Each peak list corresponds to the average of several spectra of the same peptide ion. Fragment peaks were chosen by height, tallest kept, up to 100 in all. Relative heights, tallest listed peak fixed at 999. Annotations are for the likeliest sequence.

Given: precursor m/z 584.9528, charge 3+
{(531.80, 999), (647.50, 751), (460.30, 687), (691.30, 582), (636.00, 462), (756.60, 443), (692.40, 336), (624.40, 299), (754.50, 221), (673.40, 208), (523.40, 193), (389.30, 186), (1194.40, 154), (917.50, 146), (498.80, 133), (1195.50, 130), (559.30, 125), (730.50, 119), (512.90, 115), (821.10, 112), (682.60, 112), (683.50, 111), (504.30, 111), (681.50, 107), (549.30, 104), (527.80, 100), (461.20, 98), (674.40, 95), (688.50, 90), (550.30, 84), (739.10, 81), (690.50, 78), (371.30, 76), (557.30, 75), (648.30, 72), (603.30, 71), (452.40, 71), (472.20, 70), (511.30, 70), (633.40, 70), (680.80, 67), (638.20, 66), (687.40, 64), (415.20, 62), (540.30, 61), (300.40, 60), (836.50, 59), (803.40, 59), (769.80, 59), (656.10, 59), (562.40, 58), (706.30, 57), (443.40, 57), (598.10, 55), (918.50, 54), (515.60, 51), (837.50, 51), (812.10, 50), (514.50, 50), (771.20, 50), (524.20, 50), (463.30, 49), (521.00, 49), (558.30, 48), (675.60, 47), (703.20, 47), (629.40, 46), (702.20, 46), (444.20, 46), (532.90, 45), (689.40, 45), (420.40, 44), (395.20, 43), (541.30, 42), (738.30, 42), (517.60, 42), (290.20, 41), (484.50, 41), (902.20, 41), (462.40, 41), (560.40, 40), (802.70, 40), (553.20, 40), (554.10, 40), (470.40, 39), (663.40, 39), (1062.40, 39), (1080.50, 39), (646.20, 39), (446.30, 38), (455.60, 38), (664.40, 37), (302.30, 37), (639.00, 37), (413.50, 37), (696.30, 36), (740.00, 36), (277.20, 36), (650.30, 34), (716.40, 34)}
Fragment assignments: b2 277.20, y2 290.20, y3 389.30, y4 460.30, y4 iso1 461.20, b4 463.30, y9++ 531.80, y5 559.30, y5 iso1 560.40, b11++ 647.50, y6 673.40, y6 iso1 674.40, y12++ 681.50, b6 691.30, b6 iso1 692.40, y13++ 739.10, y7 836.50, b8 917.50, b8 iso1 918.50, b9 1080.50, b10 1194.40, b10 iso1 1195.50
Likeliest peptide: LYDADLPEYNVAVDR (99%)
Elemental formula: C78H117N19O27
Calculated monoisotopic mass: 1751.8366 Da
Intensity explained: 46%
Order not shown by the fragments: L1-Y2, D5-L6, P7-E8, D14-R15

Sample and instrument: The sample derives from Escherichia coli. Fragmentation was carried out by CID. Expect fragment mass errors of up to 0.5 m/z.